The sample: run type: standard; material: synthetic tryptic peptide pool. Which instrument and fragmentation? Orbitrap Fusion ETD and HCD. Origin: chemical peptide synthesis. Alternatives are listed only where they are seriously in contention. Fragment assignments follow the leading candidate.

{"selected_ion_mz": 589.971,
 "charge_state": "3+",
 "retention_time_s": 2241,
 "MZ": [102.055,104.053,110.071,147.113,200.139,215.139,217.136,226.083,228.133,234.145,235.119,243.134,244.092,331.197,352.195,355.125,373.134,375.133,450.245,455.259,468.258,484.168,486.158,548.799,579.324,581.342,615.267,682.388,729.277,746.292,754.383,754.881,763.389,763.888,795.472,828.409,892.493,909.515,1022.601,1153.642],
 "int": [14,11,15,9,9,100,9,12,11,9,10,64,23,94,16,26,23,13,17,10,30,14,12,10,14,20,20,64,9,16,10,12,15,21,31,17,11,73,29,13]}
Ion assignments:
147.113  y1 +K
234.145  y2 +S
331.197  y3 +P
468.258  y4 +H
581.342  y5 +L
682.388  y6 +T
795.472  y7 +L
909.515  y8 +N
455.259  y8(2+)
1022.601  y9 +I
1153.642  y10 +M
763.389  y13(2+) +ENE
243.134  b2 +LE
615.267  b5 +ENE
746.292  b6 +M
450.245  y4-H2O
892.493  y8-NH3
754.383  y13-H2O(2+)
754.881  y13-NH3(2+)
729.277  b6-NH3
215.139  a2
200.139  internal IN-CO
226.083  internal EN-H2O
228.133  internal IN
235.119  internal HP
244.092  internal EN
352.195  internal TLH
355.125  internal EEN-H2O
373.134  internal EEN
375.133  internal NEM
102.055  imm(E)
104.053  imm(M)
110.071  imm(H)
763.888  y13(2+) 13C
Peptide: LEENEMINLTLHPSK (secure)
Modified residues: none
Chemical formula: C76H126N20O26S
Monoisotopic mass: 1766.8873 Da
Explained intensity: 92%